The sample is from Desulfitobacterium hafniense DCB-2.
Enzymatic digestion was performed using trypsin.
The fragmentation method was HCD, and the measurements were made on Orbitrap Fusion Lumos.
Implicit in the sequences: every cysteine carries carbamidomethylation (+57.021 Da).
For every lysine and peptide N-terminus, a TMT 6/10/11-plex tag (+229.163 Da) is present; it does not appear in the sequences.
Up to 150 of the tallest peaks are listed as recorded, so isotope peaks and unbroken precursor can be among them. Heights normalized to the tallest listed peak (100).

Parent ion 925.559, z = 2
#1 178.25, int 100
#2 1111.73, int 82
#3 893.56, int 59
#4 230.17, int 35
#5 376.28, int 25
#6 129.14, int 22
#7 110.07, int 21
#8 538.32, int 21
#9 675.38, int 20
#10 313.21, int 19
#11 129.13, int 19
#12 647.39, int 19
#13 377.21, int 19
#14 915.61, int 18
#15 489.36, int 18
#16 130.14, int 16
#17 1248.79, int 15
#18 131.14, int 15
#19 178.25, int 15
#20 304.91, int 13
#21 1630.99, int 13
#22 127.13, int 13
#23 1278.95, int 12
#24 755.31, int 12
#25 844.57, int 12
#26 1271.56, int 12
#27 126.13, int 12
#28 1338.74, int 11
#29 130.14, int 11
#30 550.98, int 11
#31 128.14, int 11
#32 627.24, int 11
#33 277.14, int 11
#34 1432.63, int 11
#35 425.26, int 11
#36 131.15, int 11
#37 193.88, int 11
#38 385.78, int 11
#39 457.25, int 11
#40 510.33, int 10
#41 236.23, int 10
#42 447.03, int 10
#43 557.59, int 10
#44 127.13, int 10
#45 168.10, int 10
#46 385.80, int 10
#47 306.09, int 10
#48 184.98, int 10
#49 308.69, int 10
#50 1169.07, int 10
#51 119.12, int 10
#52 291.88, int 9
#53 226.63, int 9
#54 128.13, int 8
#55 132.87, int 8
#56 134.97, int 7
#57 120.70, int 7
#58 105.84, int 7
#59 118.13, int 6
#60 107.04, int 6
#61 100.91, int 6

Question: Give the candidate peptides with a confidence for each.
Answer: M(ox)PQHPVALELIK (near certain, 99%)

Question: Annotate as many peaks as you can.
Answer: y1 at 376.28; y2 at 489.36; y5 at 844.57; y6 at 915.61; y8 at 1111.73; y9 at 1248.79; b1 at 377.21; b3-CH4SO at 538.32; b4-CH4SO at 675.38; precursor-CH4SO++ at 893.56; immonium H at 110.07; tag ion at 230.17; reporter ion at 126.13; reporter ion at 127.13; reporter ion at 127.13; reporter ion at 128.13; reporter ion at 128.14; reporter ion at 129.13; reporter ion at 129.14; reporter ion at 130.14; reporter ion at 130.14; reporter ion at 131.14; reporter ion at 131.15